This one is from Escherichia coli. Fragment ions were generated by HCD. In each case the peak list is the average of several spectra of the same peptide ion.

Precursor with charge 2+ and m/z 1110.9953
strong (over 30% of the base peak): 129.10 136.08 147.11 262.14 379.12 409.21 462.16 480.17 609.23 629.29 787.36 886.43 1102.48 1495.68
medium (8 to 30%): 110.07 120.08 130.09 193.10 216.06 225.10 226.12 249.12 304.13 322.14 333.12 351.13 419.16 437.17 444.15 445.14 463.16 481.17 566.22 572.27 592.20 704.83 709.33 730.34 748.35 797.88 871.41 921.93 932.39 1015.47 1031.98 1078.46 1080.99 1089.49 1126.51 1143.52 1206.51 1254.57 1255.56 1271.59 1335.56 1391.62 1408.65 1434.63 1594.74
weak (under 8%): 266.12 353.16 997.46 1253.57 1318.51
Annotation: 147.11 y(1) +K | 262.14 y(2) +D | 409.21 y(3) +F | 572.27 y(4) +Y | 629.29 y(5) +G | 730.34 y(6) +T | 787.36 y(7) +G | 886.43 y(8) +V | 1015.47 y(9) +E | 1143.52 y(10) +Q | 1271.59 y(11) +Q | 1408.65 y(12) +H | 704.83 y(12)^2+ | 1495.68 y(13) +S | 748.35 y(13)^2+ | 1594.74 y(14) +V | 797.88 y(14)^2+ | 871.41 y(15)^2+ +F | 921.93 y(16)^2+ +T | 1031.98 y(18)^2+ +GY | 216.06 b(2) +(+43.01)-DG | 379.12 b(3) +Y | 480.17 b(4) +T | 1078.46 b(9) | 1206.51 b(10) +Q | 1335.56 b(11) +E | 1434.63 b(12) +V | 129.10 y(1)-18 | 130.09 y(1)-17 | 997.46 y(9)-18 | 1126.51 y(10)-17 | 1253.57 y(11)-18 | 1254.57 y(11)-17 | 1391.62 y(12)-17 | 462.16 b(4)-18 | 609.23 b(5)-18 | 932.39 b(8)-18 | 351.13 a(3) | 1102.48 p-17^2+ | 225.10 int. SH | 249.12 int. TF | 266.12 int. HQ | 304.13 int. GYT-18 | 322.14 int. GYT | 353.16 int. SHQ | 110.07 imm H | 120.08 imm F | 136.08 imm Y | 463.16 b(4)-18 13C | 1255.56 y(11)-17 13C
Call: (+43.01)-DGYTFVSHQQEVGTGYFDK
Chance of being right: 99%
Other possibilities: nothing close
Mods: carbamylation on the N-terminus
Share of listed intensity explained: 88%
Taxon: Escherichia coli